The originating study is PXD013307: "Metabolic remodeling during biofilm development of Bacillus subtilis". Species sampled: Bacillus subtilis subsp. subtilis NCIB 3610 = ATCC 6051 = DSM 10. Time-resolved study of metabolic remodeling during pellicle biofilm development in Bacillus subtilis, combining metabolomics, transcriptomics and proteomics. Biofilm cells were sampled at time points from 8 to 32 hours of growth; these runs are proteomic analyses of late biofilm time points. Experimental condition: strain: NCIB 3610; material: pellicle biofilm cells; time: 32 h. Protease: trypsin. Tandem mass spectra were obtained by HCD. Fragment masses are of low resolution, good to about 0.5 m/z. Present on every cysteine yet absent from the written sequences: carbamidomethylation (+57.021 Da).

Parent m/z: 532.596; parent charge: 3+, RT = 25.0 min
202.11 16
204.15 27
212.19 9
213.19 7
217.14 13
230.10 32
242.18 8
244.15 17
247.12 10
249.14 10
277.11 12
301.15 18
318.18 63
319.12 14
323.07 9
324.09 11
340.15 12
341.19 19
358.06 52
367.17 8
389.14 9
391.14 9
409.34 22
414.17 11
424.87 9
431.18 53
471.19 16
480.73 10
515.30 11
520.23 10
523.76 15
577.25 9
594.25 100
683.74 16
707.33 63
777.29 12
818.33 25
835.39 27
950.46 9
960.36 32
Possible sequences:
1. VIQMENDSQKFEK - 90%
Mods: none | Formula: C68H110N18O24S | Matched intensity: 12% | Bond coverage: 4 of 12 | Source protein: Putative prophage capsid protein XkdG (xkdG, P54327) | Measured neutral mass: 1594.766 Da | Residues the ladder does not order: V1-Q3, M4-N6, D7-S8, Q9-K10, F11-K13
Assignments: 212.19 y3(2+), 340.15 y5(2+), 341.19 b3, 358.06 b6(2+), 324.09 b3-NH3